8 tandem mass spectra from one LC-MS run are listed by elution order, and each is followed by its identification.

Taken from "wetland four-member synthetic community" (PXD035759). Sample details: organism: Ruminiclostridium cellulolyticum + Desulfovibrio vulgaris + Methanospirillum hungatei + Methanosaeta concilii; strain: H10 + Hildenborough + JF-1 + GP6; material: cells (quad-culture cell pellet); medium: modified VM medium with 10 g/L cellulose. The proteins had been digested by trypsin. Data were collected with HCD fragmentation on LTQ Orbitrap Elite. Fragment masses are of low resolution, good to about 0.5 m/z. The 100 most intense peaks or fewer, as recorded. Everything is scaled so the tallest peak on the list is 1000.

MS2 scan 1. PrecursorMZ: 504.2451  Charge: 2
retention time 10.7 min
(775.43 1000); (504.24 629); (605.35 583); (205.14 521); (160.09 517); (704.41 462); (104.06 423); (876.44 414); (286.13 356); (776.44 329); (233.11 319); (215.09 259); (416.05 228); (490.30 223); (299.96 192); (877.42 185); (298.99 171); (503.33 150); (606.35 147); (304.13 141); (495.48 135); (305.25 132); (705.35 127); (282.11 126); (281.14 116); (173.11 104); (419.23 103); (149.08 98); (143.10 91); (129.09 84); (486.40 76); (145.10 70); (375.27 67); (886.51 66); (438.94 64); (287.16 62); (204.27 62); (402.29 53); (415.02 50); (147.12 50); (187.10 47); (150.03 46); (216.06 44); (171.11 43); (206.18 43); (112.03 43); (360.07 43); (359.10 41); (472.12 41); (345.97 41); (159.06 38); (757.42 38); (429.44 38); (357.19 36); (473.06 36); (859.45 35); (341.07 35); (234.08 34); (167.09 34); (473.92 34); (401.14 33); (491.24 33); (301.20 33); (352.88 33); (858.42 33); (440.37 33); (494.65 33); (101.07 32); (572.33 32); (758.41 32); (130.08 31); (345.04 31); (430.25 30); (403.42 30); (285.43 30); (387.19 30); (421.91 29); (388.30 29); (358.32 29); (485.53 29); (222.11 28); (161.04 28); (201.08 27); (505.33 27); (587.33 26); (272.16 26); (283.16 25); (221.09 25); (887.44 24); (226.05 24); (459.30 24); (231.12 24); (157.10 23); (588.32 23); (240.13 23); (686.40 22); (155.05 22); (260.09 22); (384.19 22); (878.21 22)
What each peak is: 129.09 = y1-H2O, 147.12 = y1, 187.10 = y2-NH3, 204.27 = y2, 205.14 = a2, 215.09 = b2-H2O, 233.11 = b2, 286.13 = b3-H2O, 304.13 = b3, 305.25 = y3, 375.27 = a4, 419.23 = y4, 490.30 = y5, 491.24 = y5 13C, 495.48 = parent-H2O²⁺, 587.33 = y6-H2O, 605.35 = y6, 606.35 = y6 13C, 704.41 = y7, 705.35 = y7 13C, 757.42 = y8-H2O, 775.43 = y8, 776.44 = y8 13C, 859.45 = y9-NH3, 876.44 = y9, 877.42 = y9 13C
Interpretation: MTAVDANTGK
How sure: secure, 99%
PTMs: none
Cleavages seen: 9 of 9
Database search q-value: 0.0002
Stretches of unproven order: none

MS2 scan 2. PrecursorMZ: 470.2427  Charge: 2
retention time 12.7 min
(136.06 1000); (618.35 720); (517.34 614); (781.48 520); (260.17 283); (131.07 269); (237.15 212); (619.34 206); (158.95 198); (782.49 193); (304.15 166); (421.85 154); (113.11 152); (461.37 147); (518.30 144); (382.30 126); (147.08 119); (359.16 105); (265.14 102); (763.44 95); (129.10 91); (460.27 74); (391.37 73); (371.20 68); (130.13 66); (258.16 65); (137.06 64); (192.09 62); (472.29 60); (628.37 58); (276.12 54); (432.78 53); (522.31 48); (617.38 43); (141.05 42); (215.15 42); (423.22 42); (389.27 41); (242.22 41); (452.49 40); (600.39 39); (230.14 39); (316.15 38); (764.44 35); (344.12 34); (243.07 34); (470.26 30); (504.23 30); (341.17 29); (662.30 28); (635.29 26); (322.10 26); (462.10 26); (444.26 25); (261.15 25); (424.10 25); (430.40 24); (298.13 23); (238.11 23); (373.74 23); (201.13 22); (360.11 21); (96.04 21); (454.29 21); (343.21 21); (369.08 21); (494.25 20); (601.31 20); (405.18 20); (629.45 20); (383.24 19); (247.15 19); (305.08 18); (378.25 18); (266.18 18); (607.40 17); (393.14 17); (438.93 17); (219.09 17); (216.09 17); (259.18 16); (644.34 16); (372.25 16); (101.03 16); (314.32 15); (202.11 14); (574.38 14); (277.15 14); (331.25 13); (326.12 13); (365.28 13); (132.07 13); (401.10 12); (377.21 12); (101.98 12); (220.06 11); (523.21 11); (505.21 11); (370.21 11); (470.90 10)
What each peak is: 129.10 = y1-H2O, 131.07 = a2, 136.06 = imm Y, 141.05 = b2-H2O, 147.08 = y1, 158.95 = b2, 242.22 = y2-H2O, 260.17 = y2, 304.15 = b3-H2O, 322.10 = b3, 371.20 = y3-H2O, 382.30 = y7-H2O²⁺, 389.27 = y3, 405.18 = b4-H2O, 423.22 = b4, 460.27 = y4, 461.37 = parent-H2O²⁺, 517.34 = y5, 518.30 = y5 13C, 600.39 = y6-H2O, 618.35 = y6, 619.34 = y6 13C, 662.30 = b7-H2O, 763.44 = y7-H2O, 781.48 = y7, 782.49 = y7 13C
Interpretation: GTYTGAEIK
How sure: secure, 99%
PTMs: none
Cleavages seen: 7 of 8
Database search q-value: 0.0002
Stretches of unproven order: G1-T2

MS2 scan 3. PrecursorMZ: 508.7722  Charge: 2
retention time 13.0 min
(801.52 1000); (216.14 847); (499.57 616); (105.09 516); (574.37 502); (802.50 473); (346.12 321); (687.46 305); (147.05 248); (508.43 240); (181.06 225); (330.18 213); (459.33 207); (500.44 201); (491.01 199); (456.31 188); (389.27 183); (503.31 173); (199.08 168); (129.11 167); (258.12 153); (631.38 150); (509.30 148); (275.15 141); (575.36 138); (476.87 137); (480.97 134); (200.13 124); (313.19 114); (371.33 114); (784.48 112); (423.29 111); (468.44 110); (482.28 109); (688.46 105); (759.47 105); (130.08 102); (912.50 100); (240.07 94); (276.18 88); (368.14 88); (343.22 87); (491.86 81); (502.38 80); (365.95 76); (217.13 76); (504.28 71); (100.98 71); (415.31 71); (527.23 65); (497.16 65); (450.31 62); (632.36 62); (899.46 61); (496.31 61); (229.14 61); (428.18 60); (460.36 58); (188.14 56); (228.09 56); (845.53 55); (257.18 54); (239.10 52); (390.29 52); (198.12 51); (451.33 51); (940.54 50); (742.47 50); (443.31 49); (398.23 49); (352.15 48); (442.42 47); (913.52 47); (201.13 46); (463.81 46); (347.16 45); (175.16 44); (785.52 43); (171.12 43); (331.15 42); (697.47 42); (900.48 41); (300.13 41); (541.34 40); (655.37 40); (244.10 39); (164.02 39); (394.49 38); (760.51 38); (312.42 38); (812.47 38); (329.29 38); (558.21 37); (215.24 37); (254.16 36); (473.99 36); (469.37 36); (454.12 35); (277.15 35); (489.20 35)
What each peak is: 129.11 = y1-H2O, 147.05 = y1, 188.14 = a2, 198.12 = b2-H2O, 199.08 = b2-NH3, 216.14 = b2, 257.18 = y2-H2O, 275.15 = y2, 313.19 = b3-NH3, 329.29 = y3-NH3, 330.18 = b3, 346.12 = y3, 415.31 = a4, 443.31 = b4, 459.33 = y4, 460.36 = y4 13C, 499.57 = parent-H2O²⁺, 541.34 = b5-NH3, 558.21 = b5, 574.37 = y5, 575.36 = y5 13C, 687.46 = y6, 688.46 = y6 13C, 742.47 = b7, 784.48 = y7-NH3, 785.52 = y7-NH3 13C, 801.52 = y7, 802.50 = y7 13C, 912.50 = y8-NH3, 913.52 = y8-NH3 13C
Interpretation: SQNIDIAQK
How sure: secure, 99%
PTMs: none
Cleavages seen: 7 of 8
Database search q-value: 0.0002
Stretches of unproven order: S1-Q2

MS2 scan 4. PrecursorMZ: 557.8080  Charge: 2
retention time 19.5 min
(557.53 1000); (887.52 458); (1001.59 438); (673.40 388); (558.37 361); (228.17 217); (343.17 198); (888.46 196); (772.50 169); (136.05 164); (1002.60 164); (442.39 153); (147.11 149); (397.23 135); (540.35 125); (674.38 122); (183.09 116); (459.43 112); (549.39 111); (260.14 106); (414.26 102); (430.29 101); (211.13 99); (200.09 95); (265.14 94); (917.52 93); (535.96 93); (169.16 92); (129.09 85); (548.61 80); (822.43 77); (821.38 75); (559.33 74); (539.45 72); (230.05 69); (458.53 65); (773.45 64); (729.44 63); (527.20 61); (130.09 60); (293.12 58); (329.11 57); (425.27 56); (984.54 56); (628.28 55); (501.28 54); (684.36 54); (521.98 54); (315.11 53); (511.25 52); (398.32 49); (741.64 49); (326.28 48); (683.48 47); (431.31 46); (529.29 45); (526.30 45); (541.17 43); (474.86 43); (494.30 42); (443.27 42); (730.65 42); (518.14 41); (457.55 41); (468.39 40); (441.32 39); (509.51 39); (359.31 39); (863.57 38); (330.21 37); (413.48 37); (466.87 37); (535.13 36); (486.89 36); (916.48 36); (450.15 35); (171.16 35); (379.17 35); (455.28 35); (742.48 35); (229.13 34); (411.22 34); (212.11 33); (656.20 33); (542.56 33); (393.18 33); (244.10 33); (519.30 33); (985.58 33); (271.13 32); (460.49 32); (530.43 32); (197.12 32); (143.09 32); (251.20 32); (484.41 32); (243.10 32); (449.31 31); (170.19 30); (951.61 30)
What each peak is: 129.09 = y1-H2O, 147.11 = y1, 200.09 = a2, 211.13 = b2-NH3, 228.17 = b2, 243.10 = y2-NH3, 260.14 = y2, 315.11 = a3, 343.17 = b3, 359.31 = y3, 414.26 = a4, 425.27 = b4-NH3, 430.29 = y4, 442.39 = b4, 443.27 = b4 13C, 501.28 = y9²⁺, 673.40 = y6, 674.38 = y6 13C, 772.50 = y7, 773.45 = y7 13C, 887.52 = y8, 888.46 = y8 13C, 951.61 = b9-NH3, 984.54 = y9-NH3, 985.58 = y9-NH3 13C, 1001.59 = y9, 1002.60 = y9 13C
Interpretation: INDVNEAVIK
How sure: secure, 99%
PTMs: none
Cleavages seen: 8 of 9
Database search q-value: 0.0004
Stretches of unproven order: N5-E6

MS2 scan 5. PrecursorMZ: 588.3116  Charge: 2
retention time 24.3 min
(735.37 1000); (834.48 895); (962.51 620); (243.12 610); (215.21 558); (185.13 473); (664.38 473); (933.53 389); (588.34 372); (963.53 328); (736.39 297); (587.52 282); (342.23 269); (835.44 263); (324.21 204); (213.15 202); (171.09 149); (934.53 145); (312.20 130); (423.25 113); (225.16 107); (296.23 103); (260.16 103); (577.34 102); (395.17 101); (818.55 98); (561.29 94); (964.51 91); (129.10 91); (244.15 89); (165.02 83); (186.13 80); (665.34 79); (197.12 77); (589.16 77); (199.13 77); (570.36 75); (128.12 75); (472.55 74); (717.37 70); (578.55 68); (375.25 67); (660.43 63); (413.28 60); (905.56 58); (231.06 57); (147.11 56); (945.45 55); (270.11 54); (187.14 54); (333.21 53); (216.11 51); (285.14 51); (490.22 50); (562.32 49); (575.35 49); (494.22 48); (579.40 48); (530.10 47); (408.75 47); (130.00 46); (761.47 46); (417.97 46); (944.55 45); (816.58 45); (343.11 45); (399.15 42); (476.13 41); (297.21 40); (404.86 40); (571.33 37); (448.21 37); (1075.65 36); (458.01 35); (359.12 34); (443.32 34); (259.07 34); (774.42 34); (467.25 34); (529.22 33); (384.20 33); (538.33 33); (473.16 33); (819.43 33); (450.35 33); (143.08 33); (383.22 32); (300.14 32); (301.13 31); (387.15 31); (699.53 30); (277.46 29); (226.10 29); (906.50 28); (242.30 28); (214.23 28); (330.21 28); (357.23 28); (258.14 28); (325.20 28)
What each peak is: 129.10 = y1-H2O, 147.11 = y1, 215.21 = a2, 225.16 = b2-H2O, 243.12 = b2, 260.16 = y2, 324.21 = b3-H2O, 342.23 = b3, 357.23 = y3-H2O, 375.25 = y3, 413.28 = a4, 423.25 = b4-H2O, 490.22 = y4, 577.34 = y5, 664.38 = y6, 665.34 = y6 13C, 717.37 = y7-H2O, 735.37 = y7, 736.39 = y7 13C, 834.48 = y8, 835.44 = y8 13C, 933.53 = y9, 934.53 = y9 13C
Interpretation: ELVVASSDDLK
How sure: secure, 99%
PTMs: none
Cleavages seen: 9 of 10
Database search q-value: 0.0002
Stretches of unproven order: E1-L2

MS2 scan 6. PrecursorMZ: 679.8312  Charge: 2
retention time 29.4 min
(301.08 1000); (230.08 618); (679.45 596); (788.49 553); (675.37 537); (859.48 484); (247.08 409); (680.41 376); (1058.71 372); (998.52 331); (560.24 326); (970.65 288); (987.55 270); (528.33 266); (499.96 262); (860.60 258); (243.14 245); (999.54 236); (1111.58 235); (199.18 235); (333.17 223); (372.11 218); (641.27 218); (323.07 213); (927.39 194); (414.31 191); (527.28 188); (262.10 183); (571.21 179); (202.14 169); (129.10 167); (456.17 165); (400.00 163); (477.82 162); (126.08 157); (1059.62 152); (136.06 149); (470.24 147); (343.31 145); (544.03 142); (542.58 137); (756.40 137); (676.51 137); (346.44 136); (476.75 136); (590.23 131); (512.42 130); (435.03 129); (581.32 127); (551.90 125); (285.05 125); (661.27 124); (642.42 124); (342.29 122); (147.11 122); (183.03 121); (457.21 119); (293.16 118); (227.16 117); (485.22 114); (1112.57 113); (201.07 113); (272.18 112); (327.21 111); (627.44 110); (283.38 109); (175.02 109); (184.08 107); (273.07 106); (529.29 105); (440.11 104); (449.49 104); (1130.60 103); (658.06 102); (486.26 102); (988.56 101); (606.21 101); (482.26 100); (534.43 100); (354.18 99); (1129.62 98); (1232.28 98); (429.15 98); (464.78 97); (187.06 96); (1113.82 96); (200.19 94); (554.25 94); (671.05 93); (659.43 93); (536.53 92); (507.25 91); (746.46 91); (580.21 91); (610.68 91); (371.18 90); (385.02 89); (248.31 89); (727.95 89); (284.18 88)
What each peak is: 129.10 = y1-H2O, 147.11 = y1, 202.14 = a2, 230.08 = b2, 262.10 = y2, 301.08 = b3, 333.17 = y3, 354.18 = b4-H2O, 372.11 = b4, 482.26 = b5-H2O, 554.25 = b6-NH3, 560.24 = y5, 571.21 = b6, 671.05 = parent-H2O²⁺, 675.37 = y6, 676.51 = y6 13C, 788.49 = y7, 859.48 = y8, 860.60 = y8 13C, 987.55 = y9, 988.56 = y9 13C, 1058.71 = y10, 1059.62 = y10 13C, 1111.58 = y11-H2O, 1129.62 = y11
Interpretation: NDAAQAIDNLADK
How sure: secure, 99%
PTMs: none
Cleavages seen: 10 of 12
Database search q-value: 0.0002
Stretches of unproven order: N1-D2, N9-L10

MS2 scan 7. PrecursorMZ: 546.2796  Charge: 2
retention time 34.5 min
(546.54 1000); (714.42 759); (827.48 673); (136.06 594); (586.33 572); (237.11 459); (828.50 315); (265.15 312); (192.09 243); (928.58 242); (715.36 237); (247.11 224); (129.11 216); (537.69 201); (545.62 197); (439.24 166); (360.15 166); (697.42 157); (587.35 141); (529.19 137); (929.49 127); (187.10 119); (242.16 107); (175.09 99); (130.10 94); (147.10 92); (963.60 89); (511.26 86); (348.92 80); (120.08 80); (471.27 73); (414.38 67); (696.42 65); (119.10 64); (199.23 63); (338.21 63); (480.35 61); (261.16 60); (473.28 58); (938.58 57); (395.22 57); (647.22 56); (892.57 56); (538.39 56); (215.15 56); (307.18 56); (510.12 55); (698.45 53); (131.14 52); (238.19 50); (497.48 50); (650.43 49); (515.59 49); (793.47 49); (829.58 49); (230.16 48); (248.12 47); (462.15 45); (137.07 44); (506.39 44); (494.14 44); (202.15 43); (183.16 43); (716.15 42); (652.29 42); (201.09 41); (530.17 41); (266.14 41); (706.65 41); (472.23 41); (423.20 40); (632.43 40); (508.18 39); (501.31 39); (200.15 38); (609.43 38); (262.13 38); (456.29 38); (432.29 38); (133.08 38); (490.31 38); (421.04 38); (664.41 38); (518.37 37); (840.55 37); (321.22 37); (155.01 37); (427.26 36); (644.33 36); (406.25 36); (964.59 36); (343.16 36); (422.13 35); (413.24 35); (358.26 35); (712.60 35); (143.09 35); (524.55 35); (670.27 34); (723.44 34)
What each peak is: 120.08 = imm F, 175.09 = y1, 237.11 = a2, 247.11 = b2-H2O, 265.15 = b2, 321.22 = y2-NH3, 338.21 = y2, 360.15 = b3-H2O, 414.38 = y6²⁺, 439.24 = y3, 506.39 = b4, 586.33 = y4, 587.35 = y4 13C, 696.42 = y5-H2O, 697.42 = y5-NH3, 698.45 = y5-NH3 13C, 714.42 = y5, 715.36 = y5 13C, 827.48 = y6, 828.50 = y6 13C, 928.58 = y7, 929.49 = y7 13C
Interpretation: YTIQFTYR
How sure: secure, 99%
PTMs: none
Cleavages seen: 7 of 7
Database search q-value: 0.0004
Stretches of unproven order: none

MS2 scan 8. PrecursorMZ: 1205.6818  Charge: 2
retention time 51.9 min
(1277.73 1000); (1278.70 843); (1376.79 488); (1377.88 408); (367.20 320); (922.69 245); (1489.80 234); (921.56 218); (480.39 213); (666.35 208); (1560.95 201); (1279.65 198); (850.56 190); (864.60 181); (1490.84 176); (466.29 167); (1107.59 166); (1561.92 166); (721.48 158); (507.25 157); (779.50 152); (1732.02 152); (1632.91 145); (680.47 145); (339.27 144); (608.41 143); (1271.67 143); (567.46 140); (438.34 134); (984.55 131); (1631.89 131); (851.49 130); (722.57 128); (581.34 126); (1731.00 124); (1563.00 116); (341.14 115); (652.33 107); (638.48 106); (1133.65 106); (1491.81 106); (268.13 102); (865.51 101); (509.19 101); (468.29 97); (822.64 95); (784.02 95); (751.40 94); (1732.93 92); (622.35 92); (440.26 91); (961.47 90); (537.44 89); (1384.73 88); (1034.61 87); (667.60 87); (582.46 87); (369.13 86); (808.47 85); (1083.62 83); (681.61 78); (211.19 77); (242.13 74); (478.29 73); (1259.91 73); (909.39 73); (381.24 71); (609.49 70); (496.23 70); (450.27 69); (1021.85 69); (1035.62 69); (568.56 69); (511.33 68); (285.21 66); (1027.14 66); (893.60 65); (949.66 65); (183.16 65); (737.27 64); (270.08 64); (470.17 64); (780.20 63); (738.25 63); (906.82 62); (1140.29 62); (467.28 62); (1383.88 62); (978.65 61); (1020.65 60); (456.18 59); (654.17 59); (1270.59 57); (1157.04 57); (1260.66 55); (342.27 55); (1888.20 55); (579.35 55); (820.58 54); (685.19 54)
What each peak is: 478.29 = y4, 496.23 = a5, 579.35 = y5, 581.34 = b6, 666.35 = y6, 680.47 = b7, 681.61 = b7 13C, 779.50 = b8, 822.64 = a9, 850.56 = b9, 851.49 = b9 13C, 864.60 = y8, 865.51 = y8 13C, 893.60 = a10, 921.56 = b10, 961.47 = y9-NH3, 978.65 = y9, 1034.61 = b11, 1035.62 = b11 13C, 1133.65 = b12, 1140.29 = y23-H2O²⁺, 1260.66 = y12-NH3, 1277.73 = y12, 1278.70 = y12 13C, 1376.79 = y13, 1377.88 = y13 13C, 1489.80 = y14, 1490.84 = y14 13C, 1560.95 = y15, 1561.92 = y15 13C, 1631.89 = y16, 1632.91 = y16 13C, 1731.00 = y17, 1732.02 = y17 13C
Interpretation: IAEPLGVVAAIVPTTNPTSTAIFK
How sure: secure, 99%
PTMs: none
Cleavages seen: 12 of 23
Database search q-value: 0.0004
Stretches of unproven order: I1-G6, P13-T15, P17-T18, A21-K24